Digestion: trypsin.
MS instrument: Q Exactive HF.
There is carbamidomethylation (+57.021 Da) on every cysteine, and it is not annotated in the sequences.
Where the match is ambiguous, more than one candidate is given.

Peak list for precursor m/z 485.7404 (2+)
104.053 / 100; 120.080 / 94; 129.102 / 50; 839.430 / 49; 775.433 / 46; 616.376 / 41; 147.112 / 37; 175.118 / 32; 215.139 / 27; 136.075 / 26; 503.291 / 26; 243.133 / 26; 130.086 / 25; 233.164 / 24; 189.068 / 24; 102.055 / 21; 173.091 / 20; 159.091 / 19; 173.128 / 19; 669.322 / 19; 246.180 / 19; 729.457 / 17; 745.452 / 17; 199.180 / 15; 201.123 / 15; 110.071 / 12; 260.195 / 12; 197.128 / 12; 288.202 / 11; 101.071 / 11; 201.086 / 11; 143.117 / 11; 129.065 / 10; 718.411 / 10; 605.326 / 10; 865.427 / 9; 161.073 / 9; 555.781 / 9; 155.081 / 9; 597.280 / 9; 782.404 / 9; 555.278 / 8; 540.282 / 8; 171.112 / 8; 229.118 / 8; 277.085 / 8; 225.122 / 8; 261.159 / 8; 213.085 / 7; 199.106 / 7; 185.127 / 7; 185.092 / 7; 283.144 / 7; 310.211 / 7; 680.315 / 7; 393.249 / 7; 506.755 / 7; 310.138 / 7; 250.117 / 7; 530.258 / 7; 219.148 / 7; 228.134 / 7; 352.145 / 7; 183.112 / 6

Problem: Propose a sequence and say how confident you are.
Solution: MGLEM[Oxidation]FVK (99%)

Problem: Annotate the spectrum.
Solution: y1 147.112; y2 246.180; y3 393.249; y4 540.282; y5 669.322; y6 782.404; y7 839.430; b2 189.068; y1-H2O 129.102; y1-NH3 130.086; y5-CH4SO 605.326; y6-CH4SO 718.411; y7-CH4SO 775.433; a2 161.073; E immonium 102.055; M immonium 104.053; F immonium 120.080

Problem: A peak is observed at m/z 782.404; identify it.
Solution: It is y6 at m/z 782.404: the last 6 residues (LEMFVK), charge 1+.